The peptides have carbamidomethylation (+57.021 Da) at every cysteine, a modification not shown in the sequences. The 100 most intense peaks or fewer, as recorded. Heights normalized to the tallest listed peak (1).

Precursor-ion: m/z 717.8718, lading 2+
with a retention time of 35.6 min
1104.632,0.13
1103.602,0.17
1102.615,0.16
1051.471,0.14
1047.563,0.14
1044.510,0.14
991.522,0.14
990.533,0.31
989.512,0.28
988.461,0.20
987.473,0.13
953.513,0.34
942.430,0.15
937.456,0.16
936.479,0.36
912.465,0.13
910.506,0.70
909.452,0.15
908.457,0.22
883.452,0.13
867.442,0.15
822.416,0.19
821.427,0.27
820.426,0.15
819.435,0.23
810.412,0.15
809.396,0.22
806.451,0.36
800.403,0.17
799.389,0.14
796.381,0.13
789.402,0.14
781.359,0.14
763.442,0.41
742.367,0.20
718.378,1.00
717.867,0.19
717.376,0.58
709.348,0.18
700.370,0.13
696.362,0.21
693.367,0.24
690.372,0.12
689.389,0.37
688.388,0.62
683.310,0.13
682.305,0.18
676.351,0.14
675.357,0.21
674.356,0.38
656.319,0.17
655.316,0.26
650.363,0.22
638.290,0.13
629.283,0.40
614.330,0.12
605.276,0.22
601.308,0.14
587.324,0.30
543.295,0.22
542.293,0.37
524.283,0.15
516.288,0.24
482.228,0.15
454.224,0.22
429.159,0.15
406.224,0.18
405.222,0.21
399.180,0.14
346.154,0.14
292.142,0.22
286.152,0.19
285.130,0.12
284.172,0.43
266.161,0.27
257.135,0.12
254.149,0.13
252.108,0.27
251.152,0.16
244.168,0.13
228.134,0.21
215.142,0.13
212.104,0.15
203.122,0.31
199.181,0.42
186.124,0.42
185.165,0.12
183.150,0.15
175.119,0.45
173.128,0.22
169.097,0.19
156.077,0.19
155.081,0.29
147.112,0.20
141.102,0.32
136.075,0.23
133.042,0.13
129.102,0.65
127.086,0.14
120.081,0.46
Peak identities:
175.119 y1 +R
693.367 y5
806.451 y6 +I
953.513 y7 +F
629.283 b5
742.367 b6 +I
942.430 b8 +AE
676.351 y5-NH3
936.479 y7-NH3
796.381 b7-NH3
203.122 a2
709.348 precursor-NH3++
717.867 precursor++
120.081 imm F
Call: MVNHFIAEFK[+43.0058]R, 0.25; alternatively something unlisted, 0.75

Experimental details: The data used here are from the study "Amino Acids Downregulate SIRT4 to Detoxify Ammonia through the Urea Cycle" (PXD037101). The sample material stems from Mus musculus. The proteins underwent trypsin digestion. For these measurements the instrument was Orbitrap Fusion Lumos and fragmentation was done by HCD.